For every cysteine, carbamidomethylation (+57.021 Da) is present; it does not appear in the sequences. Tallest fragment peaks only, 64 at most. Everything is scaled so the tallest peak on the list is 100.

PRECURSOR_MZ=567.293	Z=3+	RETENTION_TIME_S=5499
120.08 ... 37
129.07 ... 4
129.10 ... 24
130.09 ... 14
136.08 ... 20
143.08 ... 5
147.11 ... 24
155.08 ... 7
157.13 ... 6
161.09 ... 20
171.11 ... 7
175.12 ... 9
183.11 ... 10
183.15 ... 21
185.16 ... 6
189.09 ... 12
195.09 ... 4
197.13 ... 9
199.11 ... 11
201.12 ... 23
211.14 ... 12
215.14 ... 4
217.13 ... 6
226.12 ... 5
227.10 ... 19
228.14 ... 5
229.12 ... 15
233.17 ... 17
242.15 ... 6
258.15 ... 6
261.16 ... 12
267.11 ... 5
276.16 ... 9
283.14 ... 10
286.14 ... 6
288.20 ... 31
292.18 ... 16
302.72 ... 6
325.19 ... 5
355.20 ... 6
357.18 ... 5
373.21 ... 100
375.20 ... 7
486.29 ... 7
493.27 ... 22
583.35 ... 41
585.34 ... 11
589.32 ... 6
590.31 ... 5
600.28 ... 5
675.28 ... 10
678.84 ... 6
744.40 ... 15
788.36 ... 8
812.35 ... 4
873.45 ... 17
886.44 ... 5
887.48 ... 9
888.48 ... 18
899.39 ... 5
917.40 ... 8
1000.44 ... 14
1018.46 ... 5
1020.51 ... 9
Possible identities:
* TSYGHELETVPLPEK, 99%
Modified residues: none; Formula: C76H118N18O26; Intensity explained: 57%; Backbone bonds with an ion: 10 of 14; Species: Caenorhabditis elegans
Fragment ions:
| m/z | ion |
|---|---|
| 129.10 | y1-H2O |
| 130.09 | y1-NH3 |
| 136.08 | immonium Y |
| 147.11 | y1 |
| 161.09 | a2 |
| 183.11 | int TV-H2O |
| 183.15 | int PL-CO |
| 189.09 | b2 |
| 195.09 | int GH |
| 197.13 | int VP |
| 199.11 | int PE-CO |
| 201.12 | int TV |
| 211.14 | int PL |
| 227.10 | int PE |
| 258.15 | y2-H2O |
| 267.11 | int HE |
| 276.16 | y2 |
| 292.18 | y5(2+) |
| 355.20 | y3-H2O |
| 373.21 | y3 |
| 486.29 | y4 |
| 583.35 | y5 |
| 675.28 | b6 |
| 788.36 | b7 |
| 899.39 | b8-H2O |
| 917.40 | b8 |
| 1000.44 | b9-H2O |
| 1018.46 | b9 |

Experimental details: Species in the dataset: Caenorhabditis elegans and Homo sapiens. The enzyme used for digestion was trypsin. Acquisition: HCD on Q Exactive HF.